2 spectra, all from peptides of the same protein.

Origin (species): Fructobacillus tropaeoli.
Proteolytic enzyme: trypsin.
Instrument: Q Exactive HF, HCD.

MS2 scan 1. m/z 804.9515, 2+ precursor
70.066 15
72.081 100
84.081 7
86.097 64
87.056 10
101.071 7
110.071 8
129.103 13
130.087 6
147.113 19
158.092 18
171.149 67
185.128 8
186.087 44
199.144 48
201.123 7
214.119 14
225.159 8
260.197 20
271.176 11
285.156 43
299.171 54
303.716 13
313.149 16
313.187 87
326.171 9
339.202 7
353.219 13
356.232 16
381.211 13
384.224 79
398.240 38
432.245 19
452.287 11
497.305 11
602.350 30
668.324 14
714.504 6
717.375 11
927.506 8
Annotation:
70.066,P immonium
72.081,V immonium
84.081,K-NH3 immonium
86.097,L/I immonium
87.056,N immonium
101.071,Q immonium
129.103,y1-H2O
130.087,y1-NH3
147.113,y1
158.092,internal-NA-CO
171.149,a2
185.128,internal-AL
186.087,internal-NA
199.144,b2
214.119,internal-VN
260.197,y2
285.156,internal-VNA
299.171,internal-NAL
313.187,b3
326.171,internal-PID
339.202,internal-QPI
356.232,a4
384.224,b4
398.240,internal-VNAL
432.245,y4
497.305,b5
602.350,y6
717.375,y7
927.506,y9
Interpretation: VVNALGQPIDGLGDLK (99%)

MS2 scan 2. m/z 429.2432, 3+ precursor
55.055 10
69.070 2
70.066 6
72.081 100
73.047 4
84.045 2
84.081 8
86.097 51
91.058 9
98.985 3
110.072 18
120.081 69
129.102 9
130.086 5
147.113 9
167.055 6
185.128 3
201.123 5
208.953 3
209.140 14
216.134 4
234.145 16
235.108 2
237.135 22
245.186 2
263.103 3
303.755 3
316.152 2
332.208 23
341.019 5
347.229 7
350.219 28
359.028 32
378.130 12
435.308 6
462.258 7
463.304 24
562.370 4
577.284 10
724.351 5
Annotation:
72.081,V immonium
84.081,K-NH3 immonium
86.097,L/I immonium
110.072,H immonium
120.081,F immonium
129.102,y1-H2O
130.086,y1-NH3
147.113,y1
201.123,internal-LS
209.140,a2
216.134,y2-H2O
234.145,y2
235.108,internal-FD-CO
237.135,b2
263.103,internal-FD
316.152,internal-DLS
332.208,b3-H2O
347.229,y3
350.219,b3
378.130,internal-FDD
435.308,a4
462.258,y4
463.304,b4
562.370,b5
577.284,y5
724.351,y6
Interpretation: HVLIVFDDLSK (99%)

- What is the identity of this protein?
  ATP synthase subunit alpha (atpA, A0A3F3HG85).

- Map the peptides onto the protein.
  VVNALGQPIDGLGDLK (107-122), HVLIVFDDLSK (255-265).

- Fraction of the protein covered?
  Of the 504 residues in the protein, the peptides cover 27, or 5%.